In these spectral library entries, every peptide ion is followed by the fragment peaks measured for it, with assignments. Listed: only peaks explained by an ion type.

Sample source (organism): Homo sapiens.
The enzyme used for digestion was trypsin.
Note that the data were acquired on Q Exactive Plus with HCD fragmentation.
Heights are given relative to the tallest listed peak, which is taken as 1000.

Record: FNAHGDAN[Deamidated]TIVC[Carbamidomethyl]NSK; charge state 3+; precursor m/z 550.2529
607.287,1000 (y5)
120.081,870 (imm(F))
508.218,646 (y4)
720.371,323 (y6)
110.072,235 (imm(H))
911.361,229 (b9-H2O)
129.102,218 (y1-H2O)
929.375,207 (b9)
348.188,199 (y3)
713.296,173 (b7)
147.113,144 (y1)
234.145,137 (y2)
642.261,129 (b6)
215.139,125 (internal-TI)
470.214,119 (b4)
187.144,116 (internal-TI-CO)
491.195,109 (y4-NH3)
828.328,107 (b8)
442.220,88 (a4)
260.107,87 (internal-VC[Carbamidomethyl])
275.080,78 (internal-C[Carbamidomethyl]N)
130.087,76 (y1-NH3)
Confidence: high

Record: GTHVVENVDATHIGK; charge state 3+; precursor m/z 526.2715
110.071,1000 (imm(H))
741.387,931 (y7)
737.355,777 (b7)
395.202,646 (b4)
296.134,562 (b3)
626.362,496 (y6)
425.176,403 (internal-DATH)
129.102,383 (y1-H2O)
623.314,369 (b6)
204.134,352 (y2)
494.271,335 (b5)
317.218,294 (y3)
555.326,288 (y5)
310.151,260 (internal-ATH)
454.277,251 (y4)
102.055,210 (imm(E))
147.112,196 (y1)
186.123,161 (y2-H2O)
130.086,160 (y1-NH3)
371.197,154 (y7++)
720.329,137 (b7-NH3)
723.373,135 (y7-H2O)
367.207,133 (a4)
251.150,130 (internal-HI)
239.113,119 (internal-TH)
Confidence: high

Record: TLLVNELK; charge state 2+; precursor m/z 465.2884
187.144,1000 (a2)
715.434,370 (y6)
215.139,234 (b2)
602.351,158 (y5)
503.284,105 (y4)
456.244,102 (internal-LVNE)
129.102,90 (y1-H2O)
147.113,73 (y1)
260.196,69 (y2)
Confidence: fairly high
Competing matches: TLINELVK [very low]